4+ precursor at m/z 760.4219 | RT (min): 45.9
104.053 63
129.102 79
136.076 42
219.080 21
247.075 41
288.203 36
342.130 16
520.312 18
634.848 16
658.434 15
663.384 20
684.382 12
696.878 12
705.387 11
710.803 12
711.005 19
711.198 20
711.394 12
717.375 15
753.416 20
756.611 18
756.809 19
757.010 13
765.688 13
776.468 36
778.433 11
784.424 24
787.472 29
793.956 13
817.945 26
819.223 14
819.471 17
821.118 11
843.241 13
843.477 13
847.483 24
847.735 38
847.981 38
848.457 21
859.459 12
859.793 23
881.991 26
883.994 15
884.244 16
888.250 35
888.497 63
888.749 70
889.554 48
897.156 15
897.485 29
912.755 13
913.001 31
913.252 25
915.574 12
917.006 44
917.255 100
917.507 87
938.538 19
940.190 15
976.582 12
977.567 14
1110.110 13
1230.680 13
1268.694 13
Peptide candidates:
1) ADIIHILIPDELQAEVYESQIKPYLK - 90%
Mods: none | Molecular formula: C141H224N32O42 | Calculated mass: 3037.6376 Da | Cleavages seen: 10 of 25 | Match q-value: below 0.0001 | Organism: Methanococcus maripaludis | Observed mass: 3037.658 Da | Residues whose order the peaks leave open: A1-I6, P9-E11, A14-E15, Y17-E18, S19-K22, P23-K26
Annotated peaks: y4 520.31 | y8 976.58 | y10 1268.69 | y10++ 634.85 | y11++ 684.38 | y13++ 784.42 | y14++ 848.46 | y18+++ 717.38 | b6 663.38 | b7 776.47 | b8 889.55 | b11 1230.68 | y1-H2O 129.10 | immonium Y 136.08

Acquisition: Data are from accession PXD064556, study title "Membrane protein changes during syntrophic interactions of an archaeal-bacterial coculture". The study covers Nitratidesulfovibrio vulgaris str. Hildenborough and Methanococcus maripaludis S2. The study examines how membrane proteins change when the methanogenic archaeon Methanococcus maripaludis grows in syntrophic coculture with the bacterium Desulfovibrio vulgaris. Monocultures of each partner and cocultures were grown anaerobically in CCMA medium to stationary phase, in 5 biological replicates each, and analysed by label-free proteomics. The sample: treatment: monoculture; material: whole cells; medium: CCMA medium, anaerobic, 37 °C; time: stationary phase. Proteins were subjected to digestion with trypsin. How were the spectra acquired? On Orbitrap Exploris 480, using HCD.